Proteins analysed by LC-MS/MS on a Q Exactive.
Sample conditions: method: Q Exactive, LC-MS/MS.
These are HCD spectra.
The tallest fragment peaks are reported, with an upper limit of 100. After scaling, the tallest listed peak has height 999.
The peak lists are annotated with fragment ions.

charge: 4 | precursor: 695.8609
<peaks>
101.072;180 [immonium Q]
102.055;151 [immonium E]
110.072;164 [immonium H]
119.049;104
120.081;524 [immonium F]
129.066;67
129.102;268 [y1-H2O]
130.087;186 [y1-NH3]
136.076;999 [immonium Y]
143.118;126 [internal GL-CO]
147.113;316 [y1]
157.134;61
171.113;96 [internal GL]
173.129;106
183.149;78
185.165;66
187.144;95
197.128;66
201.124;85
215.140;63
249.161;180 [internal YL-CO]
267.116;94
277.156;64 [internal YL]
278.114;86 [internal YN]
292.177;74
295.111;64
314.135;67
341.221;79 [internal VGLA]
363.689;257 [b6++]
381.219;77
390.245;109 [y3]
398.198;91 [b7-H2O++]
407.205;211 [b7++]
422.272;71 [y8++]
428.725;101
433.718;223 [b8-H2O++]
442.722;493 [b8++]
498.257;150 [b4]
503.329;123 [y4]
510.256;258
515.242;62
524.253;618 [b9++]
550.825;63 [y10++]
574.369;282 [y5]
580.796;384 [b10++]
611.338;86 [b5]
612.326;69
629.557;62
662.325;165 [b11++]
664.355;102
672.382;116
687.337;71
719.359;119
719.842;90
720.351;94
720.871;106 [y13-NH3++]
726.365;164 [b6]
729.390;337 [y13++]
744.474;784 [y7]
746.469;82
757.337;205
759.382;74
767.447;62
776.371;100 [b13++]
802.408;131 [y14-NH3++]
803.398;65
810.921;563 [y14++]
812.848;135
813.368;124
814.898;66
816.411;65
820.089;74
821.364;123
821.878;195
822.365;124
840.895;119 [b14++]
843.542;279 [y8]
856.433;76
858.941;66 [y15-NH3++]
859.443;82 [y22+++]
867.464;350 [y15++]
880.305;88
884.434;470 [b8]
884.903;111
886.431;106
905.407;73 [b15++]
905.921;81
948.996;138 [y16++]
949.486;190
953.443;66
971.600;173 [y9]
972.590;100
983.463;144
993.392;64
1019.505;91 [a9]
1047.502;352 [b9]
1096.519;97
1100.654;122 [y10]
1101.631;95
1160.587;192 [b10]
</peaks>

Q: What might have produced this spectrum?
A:
1. GFRHIDSAYLYNNEEQVGLAIRSK, probability 0.99

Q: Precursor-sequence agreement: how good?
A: Expected m/z 695.8583; deviation +3.7 ppm.

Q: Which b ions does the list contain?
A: b4, b5, b6, b7, b8, b9, b10, b11, b13, b14 and b15.

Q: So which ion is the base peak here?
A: Ion immonium Y is the peak at m/z 136.076: the immonium ion of tyrosine.